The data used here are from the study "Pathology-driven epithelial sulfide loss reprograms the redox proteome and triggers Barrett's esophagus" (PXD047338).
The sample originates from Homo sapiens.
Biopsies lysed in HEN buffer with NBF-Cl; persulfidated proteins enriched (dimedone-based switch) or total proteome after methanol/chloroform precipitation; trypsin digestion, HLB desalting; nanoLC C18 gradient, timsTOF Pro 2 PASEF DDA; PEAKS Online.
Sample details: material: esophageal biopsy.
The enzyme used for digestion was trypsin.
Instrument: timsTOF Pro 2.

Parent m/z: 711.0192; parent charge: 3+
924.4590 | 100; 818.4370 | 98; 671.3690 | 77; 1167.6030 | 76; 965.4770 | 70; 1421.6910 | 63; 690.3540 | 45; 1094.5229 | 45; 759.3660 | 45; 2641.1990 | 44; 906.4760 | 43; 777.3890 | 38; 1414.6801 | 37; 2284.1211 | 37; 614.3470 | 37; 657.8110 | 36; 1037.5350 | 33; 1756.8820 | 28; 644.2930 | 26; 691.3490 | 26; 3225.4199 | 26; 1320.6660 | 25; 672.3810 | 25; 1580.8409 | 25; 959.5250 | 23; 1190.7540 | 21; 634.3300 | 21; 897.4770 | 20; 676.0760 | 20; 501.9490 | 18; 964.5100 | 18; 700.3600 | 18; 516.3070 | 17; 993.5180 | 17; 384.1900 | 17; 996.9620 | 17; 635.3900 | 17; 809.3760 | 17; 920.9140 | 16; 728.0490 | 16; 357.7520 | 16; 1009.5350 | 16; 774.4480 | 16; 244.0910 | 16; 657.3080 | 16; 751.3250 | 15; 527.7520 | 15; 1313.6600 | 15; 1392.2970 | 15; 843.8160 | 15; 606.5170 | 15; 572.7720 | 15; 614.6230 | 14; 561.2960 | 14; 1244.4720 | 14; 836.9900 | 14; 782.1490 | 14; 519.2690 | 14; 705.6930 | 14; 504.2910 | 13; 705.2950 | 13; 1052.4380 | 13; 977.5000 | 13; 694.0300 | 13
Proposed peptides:
* SREFIGSFLEM(+15.99)FGPEGALK [strong]
Modifications: oxidation on M11 | Chemical formula: C97H147N23O29S | Calculated mass: 2130.0456 Da | Error: -4.6 ppm | Backbone bonds with an ion: 8 of 18 | Organism: Homo sapiens | Measured neutral mass: 2130.036 Da
What each peak is: [(519.2690, "b9++"), (614.3470, "y6"), (657.3080, "b11++"), (671.3690, "y7"), (690.3540, "b6"), (759.3660, "b13++"), (777.3890, "b7"), (818.4370, "y8"), (924.4590, "b8"), (965.4770, "y9"), (1037.5350, "b9"), (1094.5229, "y10")]